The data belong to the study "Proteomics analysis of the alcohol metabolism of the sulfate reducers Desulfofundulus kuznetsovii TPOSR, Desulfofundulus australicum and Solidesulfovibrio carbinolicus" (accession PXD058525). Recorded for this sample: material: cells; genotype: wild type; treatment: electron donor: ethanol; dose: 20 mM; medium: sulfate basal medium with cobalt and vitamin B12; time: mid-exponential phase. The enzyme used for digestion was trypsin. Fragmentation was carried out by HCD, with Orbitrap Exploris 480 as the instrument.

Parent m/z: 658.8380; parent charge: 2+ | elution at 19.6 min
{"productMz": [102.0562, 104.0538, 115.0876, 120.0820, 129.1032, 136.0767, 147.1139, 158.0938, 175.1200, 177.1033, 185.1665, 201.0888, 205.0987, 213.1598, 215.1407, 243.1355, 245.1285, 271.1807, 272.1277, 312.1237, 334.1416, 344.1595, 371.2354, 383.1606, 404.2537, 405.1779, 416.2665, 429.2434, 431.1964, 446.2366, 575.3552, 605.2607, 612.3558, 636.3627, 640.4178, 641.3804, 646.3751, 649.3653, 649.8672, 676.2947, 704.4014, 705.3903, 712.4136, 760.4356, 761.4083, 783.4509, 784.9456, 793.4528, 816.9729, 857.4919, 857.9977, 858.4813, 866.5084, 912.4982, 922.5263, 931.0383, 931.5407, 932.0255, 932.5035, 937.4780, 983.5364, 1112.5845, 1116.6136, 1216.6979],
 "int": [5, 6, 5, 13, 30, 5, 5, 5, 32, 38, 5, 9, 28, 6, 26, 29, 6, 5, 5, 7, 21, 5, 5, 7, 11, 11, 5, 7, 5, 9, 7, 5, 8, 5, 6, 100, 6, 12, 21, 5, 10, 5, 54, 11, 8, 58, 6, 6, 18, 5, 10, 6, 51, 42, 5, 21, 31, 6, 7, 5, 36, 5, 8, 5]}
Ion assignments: y1 +R at 175.12; y4 +GAL at 416.27; y6 +PQ at 641.38; y7 +A at 712.41; y8 +A at 783.45; y9 +E at 912.50; y10 +A at 983.54; y11 +E at 1112.58; b2 +GF at 205.10; b3 +E at 334.14; b4 +A at 405.18; b6 +EA at 605.26; b7 +A at 676.29; y1-NH3 at 158.09; y2-NH3 at 271.18; a2 at 177.10; int. EA at 201.09; int. AEA at 272.13; E immonium at 102.06; F immonium at 120.08
Interpretation: GFEAEAAPQGALR
Certainty: very strong
Modified residues: none
Intensity explained: 51%
Bond coverage: 8 of 12
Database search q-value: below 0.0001
Protein: Flp pilus assembly protein CpaB (cpaB, A0A4P6HNB0)
Location: 69-81
Neutral mass: 1315.661 Da